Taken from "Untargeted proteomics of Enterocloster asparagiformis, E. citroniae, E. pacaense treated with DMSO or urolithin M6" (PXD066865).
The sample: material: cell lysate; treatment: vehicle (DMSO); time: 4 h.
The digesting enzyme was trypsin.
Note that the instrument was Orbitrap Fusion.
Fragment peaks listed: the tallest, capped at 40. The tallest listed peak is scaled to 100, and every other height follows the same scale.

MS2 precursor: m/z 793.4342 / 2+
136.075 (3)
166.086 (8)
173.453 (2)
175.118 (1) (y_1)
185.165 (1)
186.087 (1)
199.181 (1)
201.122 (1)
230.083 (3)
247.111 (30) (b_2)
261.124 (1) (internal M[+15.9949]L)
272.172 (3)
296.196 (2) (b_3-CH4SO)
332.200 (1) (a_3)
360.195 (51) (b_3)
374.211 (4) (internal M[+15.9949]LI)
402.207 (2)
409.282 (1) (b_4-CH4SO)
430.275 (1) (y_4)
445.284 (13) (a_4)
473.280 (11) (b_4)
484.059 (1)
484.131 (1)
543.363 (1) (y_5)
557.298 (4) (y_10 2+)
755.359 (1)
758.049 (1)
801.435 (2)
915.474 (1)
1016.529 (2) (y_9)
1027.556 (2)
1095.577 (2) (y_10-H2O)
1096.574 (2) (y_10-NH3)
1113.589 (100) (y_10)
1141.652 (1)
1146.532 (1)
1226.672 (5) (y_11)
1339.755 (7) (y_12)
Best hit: VM[+15.9949]LIPTNEELAIAR
Estimated probability: 0.99
Mods: oxidation on M2
Formula: C69H120N18O22S
Monoisotopic mass: 1584.8545 Da
Precursor mass error: -0.4 ppm
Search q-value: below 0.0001
Precursor neutral mass: 1584.854 Da
Order not shown by the fragments: V1-M2, T6-E9, A11-A13